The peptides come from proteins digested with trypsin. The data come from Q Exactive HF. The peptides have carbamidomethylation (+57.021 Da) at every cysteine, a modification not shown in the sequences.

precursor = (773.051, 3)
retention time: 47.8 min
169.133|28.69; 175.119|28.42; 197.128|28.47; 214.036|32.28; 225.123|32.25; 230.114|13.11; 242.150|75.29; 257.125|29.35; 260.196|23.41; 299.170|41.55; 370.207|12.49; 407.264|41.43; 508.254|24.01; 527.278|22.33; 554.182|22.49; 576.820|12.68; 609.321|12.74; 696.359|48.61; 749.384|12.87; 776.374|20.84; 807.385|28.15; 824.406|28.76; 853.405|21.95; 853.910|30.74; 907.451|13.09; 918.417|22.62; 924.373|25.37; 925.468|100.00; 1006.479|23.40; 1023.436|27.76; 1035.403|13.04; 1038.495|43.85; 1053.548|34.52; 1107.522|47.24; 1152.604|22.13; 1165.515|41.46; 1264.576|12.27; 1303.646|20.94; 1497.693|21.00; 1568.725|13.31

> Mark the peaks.
ion	m/z
y2 +IK	260.196
y3 +F	407.264
y5 +SD	609.321
y6 +S	696.359
y7 +Q	824.406
y8 +T	925.468
y9 +K	1053.548
y9²⁺	527.278
y10 +V	1152.604
y10²⁺	576.820
y13 +DDD	1497.693
y14 +A	1568.725
y15²⁺ +H	853.405
y19²⁺	1038.495
b2 +LQ	242.150
b3 +G	299.170
b4 +A	370.207
b7 +LEH	749.384
b11	1165.515
b12 +V	1264.576
y7-NH3	807.385
y8-H2O	907.451
y14-NH3²⁺	776.374
b2-NH3	225.123
b9-NH3	918.417
internal TQ	230.114
internal QGA	257.125
y15²⁺ M+1	853.910

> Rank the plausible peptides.
LQGALEHADDDVKTQSSDFIK
Estimated confidence: secure